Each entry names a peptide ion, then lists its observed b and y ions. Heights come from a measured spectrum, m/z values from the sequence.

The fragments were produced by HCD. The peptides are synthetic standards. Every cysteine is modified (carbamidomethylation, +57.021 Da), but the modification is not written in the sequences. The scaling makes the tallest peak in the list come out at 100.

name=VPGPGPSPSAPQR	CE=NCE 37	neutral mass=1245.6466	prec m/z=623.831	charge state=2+
# m/z | Intensity [%] | label
1147.59 | 9 | y12
1050.53 | 76 | y11
993.51 | 22 | y10
896.46 | 64 | y9
847.43 | 4 | b10
839.44 | 70 | y8
776.39 | 1 | b9
742.38 | 24 | y7
655.35 | 96 | y6
592.31 | 1 | b7
574.30 | 89 | y12 2+
558.30 | 10 | y5
525.77 | 46 | y11 2+
497.26 | 100 | y10 2+
471.27 | 8 | y4
448.73 | 10 | y9 2+
420.22 | 29 | y8 2+
408.22 | 3 | b5
400.23 | 21 | y3
371.70 | 4 | y7 2+
351.20 | 2 | b4
328.18 | 28 | y6 2+
303.18 | 1 | y2
254.15 | 6 | b3
197.13 | 13 | b2
175.12 | 14 | y1

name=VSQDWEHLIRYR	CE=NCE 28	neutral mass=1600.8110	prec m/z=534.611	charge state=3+
# m/z | Intensity [%] | label
857.51 | 1 | y6
751.88 | 100 | y11 2+
708.36 | 51 | y10 2+
644.33 | 37 | y9 2+
586.82 | 22 | y8 2+
494.28 | 3 | y3
493.78 | 5 | y7 2+
430.19 | 1 | b4
429.26 | 5 | y6 2+
360.73 | 1 | y5 2+
338.18 | 1 | y2
315.17 | 1 | b3
187.11 | 9 | b2
175.12 | 1 | y1

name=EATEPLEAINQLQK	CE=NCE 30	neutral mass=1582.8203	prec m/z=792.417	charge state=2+
# m/z | Intensity [%] | label
1282.70 | 6 | y11
1153.66 | 100 | y10
1056.60 | 13 | y9
943.52 | 27 | y8
814.48 | 29 | y7
743.44 | 12 | y6
630.36 | 26 | y5
577.33 | 35 | y10 2+
516.31 | 5 | y4
431.18 | 9 | b4
388.26 | 8 | y3
302.13 | 15 | b3
275.17 | 8 | y2
201.09 | 14 | b2
147.11 | 10 | y1

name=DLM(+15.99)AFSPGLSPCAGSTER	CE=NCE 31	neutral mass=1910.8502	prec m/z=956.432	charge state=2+
# m/z | Intensity [%] | label
1536.71 | 8 | y15
1465.67 | 14 | y14
1318.61 | 57 | y13
1231.57 | 100 | y12
1134.52 | 13 | y11
964.42 | 29 | y9
948.45 | 5 | b9
877.38 | 42 | y8
681.29 | 9 | b6
616.29 | 10 | y12 2+
594.26 | 11 | b5
549.26 | 6 | y5
447.19 | 32 | b4
376.15 | 38 | b3
229.12 | 4 | b2
175.12 | 6 | y1

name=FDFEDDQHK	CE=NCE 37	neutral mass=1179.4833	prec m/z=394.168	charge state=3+
# m/z | Intensity [%] | label
771.33 | 28 | y6
642.28 | 34 | y5
527.26 | 21 | y4
459.70 | 2 | y7 2+
412.23 | 14 | y3
410.17 | 2 | b3
321.65 | 3 | y5 2+
284.17 | 100 | y2
264.13 | 4 | y4 2+
263.10 | 40 | b2
206.62 | 2 | y3 2+
147.11 | 31 | y1